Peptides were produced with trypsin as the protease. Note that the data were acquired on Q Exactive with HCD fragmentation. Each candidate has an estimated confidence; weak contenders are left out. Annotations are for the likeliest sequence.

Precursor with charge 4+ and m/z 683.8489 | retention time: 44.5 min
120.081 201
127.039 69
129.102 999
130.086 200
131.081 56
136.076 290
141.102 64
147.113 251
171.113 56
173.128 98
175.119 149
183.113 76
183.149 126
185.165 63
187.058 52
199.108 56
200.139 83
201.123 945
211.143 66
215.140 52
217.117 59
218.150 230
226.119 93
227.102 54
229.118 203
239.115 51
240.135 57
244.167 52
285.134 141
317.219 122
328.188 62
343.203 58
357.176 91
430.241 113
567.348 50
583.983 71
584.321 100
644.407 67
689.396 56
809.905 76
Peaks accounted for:
147.113,y1 +K
218.150,y2 +A
317.219,y3 +V
229.118,b2 +DI
357.176,b3 +Q
129.102,y1-H2O
130.086,y1-NH3
200.139,y2-H2O
201.123,a2
171.113,int VA
183.149,int PL-CO
211.143,int PL
239.115,int HT
285.134,int FH
328.188,int DLV
567.348,int PLKDI
120.081,F immonium
Peptide: DIQFHTDDSSPLKDIM[+15.9949]TKDLVVAK (confidence 0.90)
Theoretical neutral mass: 2731.3738 Da
Matched intensity: 67%
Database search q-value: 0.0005
Neutral mass: 2731.366 Da